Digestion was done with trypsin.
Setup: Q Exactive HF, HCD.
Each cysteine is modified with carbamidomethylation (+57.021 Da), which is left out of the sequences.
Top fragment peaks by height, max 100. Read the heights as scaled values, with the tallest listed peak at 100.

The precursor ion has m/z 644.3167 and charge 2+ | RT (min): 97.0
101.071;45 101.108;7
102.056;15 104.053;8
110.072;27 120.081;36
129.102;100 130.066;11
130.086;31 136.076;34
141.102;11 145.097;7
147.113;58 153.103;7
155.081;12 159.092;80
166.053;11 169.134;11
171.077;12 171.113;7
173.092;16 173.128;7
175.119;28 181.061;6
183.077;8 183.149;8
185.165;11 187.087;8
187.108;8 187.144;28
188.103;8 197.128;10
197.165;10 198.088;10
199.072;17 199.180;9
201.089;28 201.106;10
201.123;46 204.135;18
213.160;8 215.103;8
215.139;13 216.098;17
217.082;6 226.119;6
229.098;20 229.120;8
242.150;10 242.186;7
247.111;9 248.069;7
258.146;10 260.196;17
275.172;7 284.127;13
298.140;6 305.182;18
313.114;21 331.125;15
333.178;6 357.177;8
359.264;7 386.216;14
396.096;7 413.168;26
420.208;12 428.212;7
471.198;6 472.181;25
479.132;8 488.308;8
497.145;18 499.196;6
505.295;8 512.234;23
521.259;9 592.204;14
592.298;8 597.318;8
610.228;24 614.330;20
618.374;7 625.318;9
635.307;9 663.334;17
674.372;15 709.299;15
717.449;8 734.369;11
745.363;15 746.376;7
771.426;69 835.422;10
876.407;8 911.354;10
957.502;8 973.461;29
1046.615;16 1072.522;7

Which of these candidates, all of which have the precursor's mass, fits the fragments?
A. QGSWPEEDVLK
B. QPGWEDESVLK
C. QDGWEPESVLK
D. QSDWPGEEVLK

Selected: D, QSDWPGEEVLK. Matched b and y ion counts: 3 for A, 4 for B, 3 for C and 11 for D.

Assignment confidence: 99%
Peak assignments: a1 at 101.071, Imm-K at 101.108, Imm-E at 102.056, y1-18 at 129.102, y1-17 at 130.086, y1 at 147.113, Imm-W at 159.092, a2 at 188.103, b2-18 at 198.088, b2-17 at 199.072, b2 at 216.098, y2 at 260.196, b3-18 at 313.114, b3 at 331.125, y3 at 359.264, y7^2 at 386.216, int PGEE at 413.168, y4 at 488.308, b4-18 at 499.196, int PGEEV at 512.234, int PGEEVL at 625.318, prec-18^2 at 635.307, y6 at 674.372, y7 at 771.426, b8-18 at 911.354, y8 at 957.502, y9 at 1072.522
Looks chimeric with: KIETVVLSITGK (2+, m/z 644.40): y2 at 204.135, b2 at 242.186, y3 at 305.182, y5 at 505.295, y7 at 717.449, y10 at 1046.615